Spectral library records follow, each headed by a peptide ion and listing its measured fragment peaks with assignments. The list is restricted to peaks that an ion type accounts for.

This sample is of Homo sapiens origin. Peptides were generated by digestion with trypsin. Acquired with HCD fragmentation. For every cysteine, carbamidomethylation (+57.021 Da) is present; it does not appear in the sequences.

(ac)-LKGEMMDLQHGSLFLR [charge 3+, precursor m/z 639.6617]
* 101.071 ... 23 immonium Q
* 104.053 ... 47 immonium M
* 110.071 ... 108 immonium H
* 120.080 ... 31 immonium F
* 128.107 ... 138 a1
* 171.112 ... 459 b3++
* 175.118 ... 75 y1
* 187.071 ... 26 internal GE
* 266.186 ... 97 b2-H2O
* 267.169 ... 81 b2-NH3
* 284.195 ... 58 b2
* 318.110 ... 86 internal GEM
* 357.174 ... 19 internal DLQ
* 378.113 ... 46 internal MMD
* 415.236 ... 184 y7++
* 435.268 ... 36 y3
* 470.263 ... 47 b4
* 470.754 ... 52 y8-NH3++
* 535.807 ... 79 y9++
* 548.358 ... 25 y4
* 587.962 ... 64 y15+++
* 593.320 ... 49 y10++
* 633.657 ... 97 precursor-H2O+++
* 635.385 ... 75 y5
* 658.841 ... 82 y11++
* 692.406 ... 381 y6
* 724.359 ... 147 y12++
* 779.882 ... 20 y13-H2O++
* 788.880 ... 61 y13++
* 789.384 ... 66 y13++ 13C
* 808.389 ... 41 y14-H2O++
* 808.882 ... 100 y14-NH3++
* 817.392 ... 999 y14++
* 829.464 ... 341 y7
* 847.364 ... 71 b7
* 881.437 ... 80 y15++
* 957.523 ... 145 y8
* 1185.635 ... 96 y10
* 1316.675 ... 52 y11
Reliability: 99%

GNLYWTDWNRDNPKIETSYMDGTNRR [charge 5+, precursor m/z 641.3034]
* 136.076 ... 847 immonium Y
* 155.045 ... 260 b2-NH3
* 159.091 ... 491 immonium W
* 172.071 ... 999 b2
* 175.119 ... 122 y1
* 257.161 ... 136 a3
* 285.156 ... 360 b3
* 302.169 ... 644 y5++
* 556.610 ... 124 y14+++
* 600.774 ... 120 y10++
* 665.293 ... 202 y11++
* 721.839 ... 400 y12++
* 785.044 ... 129 y19+++
* 785.378 ... 210 y19+++ 13C
* 823.385 ... 237 y20+++
* 857.067 ... 512 y21+++
* 919.099 ... 201 y22+++
Reliability: 99%